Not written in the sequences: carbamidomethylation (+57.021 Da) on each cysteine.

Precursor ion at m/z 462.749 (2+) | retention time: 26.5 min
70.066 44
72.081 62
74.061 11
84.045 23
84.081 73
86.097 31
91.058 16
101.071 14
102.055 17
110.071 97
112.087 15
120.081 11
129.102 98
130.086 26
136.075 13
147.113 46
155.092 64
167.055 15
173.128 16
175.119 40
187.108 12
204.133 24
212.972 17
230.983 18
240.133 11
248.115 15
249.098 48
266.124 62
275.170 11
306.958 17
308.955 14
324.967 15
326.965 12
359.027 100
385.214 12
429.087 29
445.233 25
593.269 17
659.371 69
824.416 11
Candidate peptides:
1) HQPVSTAGK (0.99)
Modified residues: none
Molecular formula: C39H65N13O13
Theoretical neutral mass: 923.4825 Da
Intensity explained: 59%
Backbone bonds with an ion: 4 of 8
Neutral mass: 923.483 Da
Assigned peaks:
  147.113 y1
  204.133 y2
  275.170 y3
  659.371 y7
  266.124 b2
  129.102 y1-H2O
  130.086 y1-NH3
  187.108 y2-NH3
  385.214 y8-H2O^2
  248.115 b2-H2O
  249.098 b2-NH3
  70.066 imm P
  72.081 imm V
  74.061 imm T
  84.045 imm Q-NH3
  84.081 imm K-NH3
  101.071 imm Q
  110.071 imm H

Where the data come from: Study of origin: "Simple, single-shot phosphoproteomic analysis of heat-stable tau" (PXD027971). The study's record names Macaca mulatta and Rattus norvegicus. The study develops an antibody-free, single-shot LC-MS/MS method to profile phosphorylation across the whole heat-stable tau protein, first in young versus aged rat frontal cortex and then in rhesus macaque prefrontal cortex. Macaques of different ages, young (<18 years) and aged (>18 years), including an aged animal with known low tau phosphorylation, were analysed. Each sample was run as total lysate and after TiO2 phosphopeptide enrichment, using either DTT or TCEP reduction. Heat-stable (boiled, high salt, beta-mercaptoethanol) brain lysate; DTT or TCEP reduction, iodoacetamide alkylation, trypsin digestion, C18 desalting; total or TiO2-enriched phosphopeptides; nanoAcquity C18 140 min gradient, Q Exactive Plus, top-20 DDA HCD. The sample: material: dorsolateral prefrontal cortex; time: 28.6 years of age; age group: aged; extract: heat-stable fraction, total lysate (unenriched). Cleaved with trypsin.